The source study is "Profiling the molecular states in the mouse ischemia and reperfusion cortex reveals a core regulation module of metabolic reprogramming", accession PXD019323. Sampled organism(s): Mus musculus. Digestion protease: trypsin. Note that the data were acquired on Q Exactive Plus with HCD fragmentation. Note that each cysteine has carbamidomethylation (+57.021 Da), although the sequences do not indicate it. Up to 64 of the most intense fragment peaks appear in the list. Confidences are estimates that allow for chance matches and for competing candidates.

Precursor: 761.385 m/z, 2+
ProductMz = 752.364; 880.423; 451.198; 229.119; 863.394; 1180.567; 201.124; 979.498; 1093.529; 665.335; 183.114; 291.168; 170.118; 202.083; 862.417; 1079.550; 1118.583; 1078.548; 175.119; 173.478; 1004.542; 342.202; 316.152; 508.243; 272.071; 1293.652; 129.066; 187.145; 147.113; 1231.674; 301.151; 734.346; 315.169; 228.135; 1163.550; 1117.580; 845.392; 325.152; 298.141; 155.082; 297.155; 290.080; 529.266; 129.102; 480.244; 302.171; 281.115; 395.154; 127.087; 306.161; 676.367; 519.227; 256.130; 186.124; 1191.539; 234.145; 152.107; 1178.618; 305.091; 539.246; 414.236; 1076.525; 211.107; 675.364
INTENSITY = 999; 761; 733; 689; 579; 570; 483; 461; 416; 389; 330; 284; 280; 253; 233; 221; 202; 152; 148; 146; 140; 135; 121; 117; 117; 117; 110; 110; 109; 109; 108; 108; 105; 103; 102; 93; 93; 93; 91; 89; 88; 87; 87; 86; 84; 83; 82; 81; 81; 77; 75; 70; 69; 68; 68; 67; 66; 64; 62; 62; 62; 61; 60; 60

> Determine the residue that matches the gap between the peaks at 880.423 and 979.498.
The spacing of 99.075 matches valine (V), whose residue mass is 99.068.

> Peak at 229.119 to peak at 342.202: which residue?
Measured gap 113.083 versus residue mass 113.084: a match to leucine or isoleucine (L/I).

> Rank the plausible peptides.
LDLSNVQSK[hydroxyisobutyryl]CGSK
Reliability: 0.90
Competing matches: none close

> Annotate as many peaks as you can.
y6 752.364 | y7 880.423 | y4 451.198 | b2 229.119 | y7-NH3 863.394 | y10 1180.567 | a2 201.124 | y8 979.498 | y9 1093.529 | y5 665.335 | y3 291.168 | int SN 202.083 | y7-H2O 862.417 | b3 342.202 | int DLS 316.152 | y11 1293.652 | y1 147.113 | int SNV 301.151 | y6-H2O 734.346 | int LSN 315.169 | int VQ 228.135 | y10-NH3 1163.550 | int DLS-H2O 298.141 | int LSN-H2O 297.155 | y1-H2O 129.102 | int SK[hydroxyisobutyryl] 302.171 | int SK[hydroxyisobutyryl]CG 519.227 | y2 234.145 | int CGS 305.091 | int LSNV 414.236 | b2-H2O 211.107

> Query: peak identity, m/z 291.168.
m/z 291.168: y3, the last 3 residues (GSK), charge 1+.